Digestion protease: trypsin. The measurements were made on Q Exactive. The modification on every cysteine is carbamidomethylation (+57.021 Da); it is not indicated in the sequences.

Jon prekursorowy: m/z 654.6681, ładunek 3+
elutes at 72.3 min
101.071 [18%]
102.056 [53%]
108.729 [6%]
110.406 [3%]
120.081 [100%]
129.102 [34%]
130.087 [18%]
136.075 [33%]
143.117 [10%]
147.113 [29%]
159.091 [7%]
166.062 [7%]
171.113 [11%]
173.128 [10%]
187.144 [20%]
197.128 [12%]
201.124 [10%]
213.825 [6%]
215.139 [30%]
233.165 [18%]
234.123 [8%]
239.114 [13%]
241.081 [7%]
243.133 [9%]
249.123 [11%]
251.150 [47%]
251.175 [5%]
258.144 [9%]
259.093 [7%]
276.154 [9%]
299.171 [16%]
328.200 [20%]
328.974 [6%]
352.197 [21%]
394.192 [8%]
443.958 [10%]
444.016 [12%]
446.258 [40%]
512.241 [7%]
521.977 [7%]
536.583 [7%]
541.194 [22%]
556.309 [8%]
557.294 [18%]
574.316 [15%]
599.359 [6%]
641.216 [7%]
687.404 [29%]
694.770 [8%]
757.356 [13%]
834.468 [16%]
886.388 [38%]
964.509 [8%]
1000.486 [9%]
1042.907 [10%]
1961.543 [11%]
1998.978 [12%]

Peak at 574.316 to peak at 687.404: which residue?
With a residue mass of 113.084, leucine or isoleucine (L/I) matches the gap of 113.088.

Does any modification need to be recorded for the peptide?
None.

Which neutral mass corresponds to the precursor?
First m/z − 1.00728, then × 3: 1960.982 Da.

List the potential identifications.
LHTFEEEIEFIQGLEK
Reliability: high, 99%

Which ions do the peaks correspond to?
101.071 imm(Q) | 102.056 imm(E) | 120.081 imm(F) | 129.102 y1-H2O | 130.087 y1-NH3 | 143.117 int(GL-CO) | 147.113 y1 | 171.113 int(GL) | 215.139 int(EI-CO) | 239.114 int(HT) | 241.081 int(EE-H2O) | 243.133 int(EI) | 249.123 int(TF) | 251.150 b2 | 258.144 y2-H2O | 259.093 int(EE) | 276.154 y2 | 299.171 int(IQG) | 352.197 b3 | 446.258 y4 | 556.309 y5-H2O | 557.294 y5-NH3 | 574.316 y5 | 687.404 y6 | 757.356 b6 | 834.468 y7 | 886.388 b7

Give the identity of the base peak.
For m/z 120.081, the assignment is imm(F): the immonium ion of phenylalanine.

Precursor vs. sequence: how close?
+2.2 ppm, based on a calculated m/z of 654.6667.

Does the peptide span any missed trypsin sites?
None.

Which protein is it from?
glycerophosphodiester phosphodiesterase (glpQ, A0AAE6IW36, Treponema phagedenis), residues 140 to 155.